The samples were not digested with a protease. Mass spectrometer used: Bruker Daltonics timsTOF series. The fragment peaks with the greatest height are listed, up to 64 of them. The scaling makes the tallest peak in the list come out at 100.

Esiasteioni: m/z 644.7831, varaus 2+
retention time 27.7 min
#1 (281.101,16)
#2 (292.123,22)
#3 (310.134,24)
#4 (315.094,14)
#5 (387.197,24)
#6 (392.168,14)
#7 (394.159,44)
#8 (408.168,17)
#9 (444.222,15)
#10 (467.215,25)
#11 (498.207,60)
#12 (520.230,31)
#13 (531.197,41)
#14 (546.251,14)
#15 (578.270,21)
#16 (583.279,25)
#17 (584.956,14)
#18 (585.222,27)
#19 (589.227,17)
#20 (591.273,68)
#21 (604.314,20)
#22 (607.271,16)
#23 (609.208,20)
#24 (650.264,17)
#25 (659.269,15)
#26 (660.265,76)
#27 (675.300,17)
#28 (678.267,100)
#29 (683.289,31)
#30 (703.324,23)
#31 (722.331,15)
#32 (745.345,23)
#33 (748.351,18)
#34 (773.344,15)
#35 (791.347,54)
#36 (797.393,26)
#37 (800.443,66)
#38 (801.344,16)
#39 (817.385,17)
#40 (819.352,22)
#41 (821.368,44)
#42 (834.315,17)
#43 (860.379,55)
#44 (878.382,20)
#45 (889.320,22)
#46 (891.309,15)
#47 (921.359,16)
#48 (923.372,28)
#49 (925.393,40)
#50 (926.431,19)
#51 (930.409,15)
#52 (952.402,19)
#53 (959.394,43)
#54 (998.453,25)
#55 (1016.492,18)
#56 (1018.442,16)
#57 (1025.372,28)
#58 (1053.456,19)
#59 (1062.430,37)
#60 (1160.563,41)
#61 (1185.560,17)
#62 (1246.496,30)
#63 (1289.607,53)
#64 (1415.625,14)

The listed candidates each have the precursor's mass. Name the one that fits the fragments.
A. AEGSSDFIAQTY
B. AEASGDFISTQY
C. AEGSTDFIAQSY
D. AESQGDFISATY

Choose B, AEASGDFISTQY. In terms of matched b and y ions, the counts are 1 for A, 7 for B, 1 for C and 0 for D.

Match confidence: very high, 99%
Marked peaks:
  678.267 b7
  660.265 b7-18
  498.207 y4
  860.379 b9-18
  791.347 b8
  394.159 y3-17
  531.197 b6
  310.134 y2
  292.123 y2-18
  878.382 b9
  650.264 a7
  773.344 b8-18
  930.409 y8